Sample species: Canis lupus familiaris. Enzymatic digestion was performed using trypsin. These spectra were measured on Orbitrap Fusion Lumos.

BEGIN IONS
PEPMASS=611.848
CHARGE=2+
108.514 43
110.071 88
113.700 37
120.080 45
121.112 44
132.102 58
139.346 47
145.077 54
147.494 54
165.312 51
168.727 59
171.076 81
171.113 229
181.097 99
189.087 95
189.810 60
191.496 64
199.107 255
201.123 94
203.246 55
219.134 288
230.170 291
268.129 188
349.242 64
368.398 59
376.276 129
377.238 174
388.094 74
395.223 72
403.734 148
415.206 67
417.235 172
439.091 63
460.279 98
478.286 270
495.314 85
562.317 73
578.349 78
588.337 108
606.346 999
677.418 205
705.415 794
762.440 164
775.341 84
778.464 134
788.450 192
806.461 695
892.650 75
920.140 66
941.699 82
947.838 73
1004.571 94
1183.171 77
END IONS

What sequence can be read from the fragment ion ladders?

Charge 2+ and m/z 611.848 put the neutral mass of the precursor at 1221.681 Da.

y series, read from the C-terminus, starting from water plus a proton (19.018):
y1 132.102: +113.084 = L/I
y2 219.134: +87.032 = S
y4 417.235: +198.101 = maybe P + T; order not shown
The gap from the last y ion to the whole peptide (MH+) is 805.45, which corresponds to an unassigned stretch

b series | from N-terminus | start H+ (1.007):
b1 377.238: +376.231 = F with the terminal +229.16
b2 478.286: +101.048 = T
b3 606.346: +128.060 = Q
b4 705.415: +99.069 = V
b5 806.461: +101.046 = T
b7 1004.571: +198.110 = maybe P + T; order not shown
Interval from the last b ion to the full peptide (MH+ less H2O): 200.11 = maybe L/I + S, or T + V; order not shown

Together the steps give (tmt)-FTQVT<198.110>SL, with each open stretch written as its mass. Each L may be isoleucine.

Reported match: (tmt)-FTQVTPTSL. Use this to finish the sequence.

198.110: PT, 198.100 by calculation
The peptide's calculated mass is 1221.681 Da.

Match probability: 99%
Fragment ions:
mz,ion
606.346,b3
705.415,b4
806.461,b5
230.170,cleaved tag
219.134,y2
478.286,b2
199.107,internal-TP
171.113,internal-TP-CO
677.418,a4
788.450,b5-H2O
377.238,b1
417.235,y4
778.464,a5
588.337,b3-H2O
181.097,internal-TP-H2O
460.279,b2-H2O
189.087,internal-TS
201.123,y2-H2O
1004.571,b7
171.076,internal-TS-H2O
578.349,a3
349.242,a1
132.102,y1
120.080,imm(F)